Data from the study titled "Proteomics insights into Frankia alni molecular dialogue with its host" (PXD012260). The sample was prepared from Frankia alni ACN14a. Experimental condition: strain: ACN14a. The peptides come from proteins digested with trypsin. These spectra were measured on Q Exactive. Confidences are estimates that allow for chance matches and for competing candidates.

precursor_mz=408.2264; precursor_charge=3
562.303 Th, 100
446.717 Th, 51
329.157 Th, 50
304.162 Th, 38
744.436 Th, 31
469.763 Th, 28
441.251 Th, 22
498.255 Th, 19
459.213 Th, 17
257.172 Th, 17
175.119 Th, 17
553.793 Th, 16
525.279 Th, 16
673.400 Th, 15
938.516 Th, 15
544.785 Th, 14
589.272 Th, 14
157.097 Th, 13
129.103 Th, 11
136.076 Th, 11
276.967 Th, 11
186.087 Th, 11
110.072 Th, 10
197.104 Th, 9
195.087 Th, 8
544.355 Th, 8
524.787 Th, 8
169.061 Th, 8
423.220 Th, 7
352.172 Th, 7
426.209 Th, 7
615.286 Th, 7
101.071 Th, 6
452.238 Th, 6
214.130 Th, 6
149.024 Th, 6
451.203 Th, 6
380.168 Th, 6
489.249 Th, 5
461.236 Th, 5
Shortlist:
- VGQGHAEQLRK	99%
Formula: C51H87N19O16
Mass error: -0.4 ppm
Matched intensity: 49%
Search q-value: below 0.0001
Organism: Frankia alni
Precursor neutral mass: 1221.657 Da
Order not fixed by the main ion series: Q8-K11
Fragment annotation:
562.303 Th, 100 <y10++>
446.717 Th, 51 <none>
329.157 Th, 50 <none>
304.162 Th, 38 <none>
744.436 Th, 31 <y6>
469.763 Th, 28 <y8++>
441.251 Th, 22 <y7++>
498.255 Th, 19 <none>
459.213 Th, 17 <none>
257.172 Th, 17 <none>
175.119 Th, 17 <none>
553.793 Th, 16 <y10-NH3++>
525.279 Th, 16 <y9-NH3++>
673.400 Th, 15 <y5>
938.516 Th, 15 <y8>
544.785 Th, 14 <none>
589.272 Th, 14 <none>
157.097 Th, 13 <b2>
129.103 Th, 11 <a2>
136.076 Th, 11 <none>
276.967 Th, 11 <none>
186.087 Th, 11 <int GQ>
110.072 Th, 10 <Imm-H>
197.104 Th, 9 <none>
195.087 Th, 8 <int GH>
544.355 Th, 8 <y4>
524.787 Th, 8 <y9-H2O++>
169.061 Th, 8 <none>
423.220 Th, 7 <none>
352.172 Th, 7 <none>
426.209 Th, 7 <none>
615.286 Th, 7 <none>
101.071 Th, 6 <Imm-Q>
452.238 Th, 6 <none>
214.130 Th, 6 <none>
149.024 Th, 6 <none>
451.203 Th, 6 <none>
380.168 Th, 6 <int GQGH>
489.249 Th, 5 <none>
461.236 Th, 5 <none>